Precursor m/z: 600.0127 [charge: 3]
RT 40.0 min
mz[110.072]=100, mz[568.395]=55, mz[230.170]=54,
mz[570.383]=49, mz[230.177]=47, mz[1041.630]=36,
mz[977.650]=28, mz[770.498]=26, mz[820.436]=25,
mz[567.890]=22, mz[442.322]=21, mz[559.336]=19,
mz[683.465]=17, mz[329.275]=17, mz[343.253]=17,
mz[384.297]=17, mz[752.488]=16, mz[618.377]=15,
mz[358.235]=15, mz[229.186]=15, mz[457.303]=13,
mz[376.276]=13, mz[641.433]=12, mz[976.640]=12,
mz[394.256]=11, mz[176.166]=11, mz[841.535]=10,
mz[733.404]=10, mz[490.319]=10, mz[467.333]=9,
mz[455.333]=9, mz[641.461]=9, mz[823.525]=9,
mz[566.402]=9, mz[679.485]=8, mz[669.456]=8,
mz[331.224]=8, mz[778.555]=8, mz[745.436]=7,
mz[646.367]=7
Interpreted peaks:
- 376.28: y1 +K(tmt)
- 490.32: y2 +N
- 618.38: y3 +Q
- 733.40: y4 +D
- 820.44: y5 +S
- 343.25: b1 +(tmt)-L
- 442.32: b2 +V
- 570.38: b3 +Q
- 683.47: b4 +I
- 770.50: b5 +S
- 841.54: b6 +A
- 752.49: b5-H2O
- 823.53: b6-H2O
- 110.07: imm H
- 230.17: tag ion
Likeliest peptide: (tmt)-LVQISAHSDQNK(tmt) [very strong, 99%]
Precursor error: +0.7 ppm
Bond coverage: 11 of 11
Organism: Homo sapiens
Measured neutral mass: 1797.016 Da

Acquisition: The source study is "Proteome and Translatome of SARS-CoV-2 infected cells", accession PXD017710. The sample was sourced from Homo sapiens. Sample details: run type: fraction series; material: cells; fraction: 7. Proteins were proteolysed with trypsin. Acquisition details: instrument Q Exactive HF, fragmentation HCD.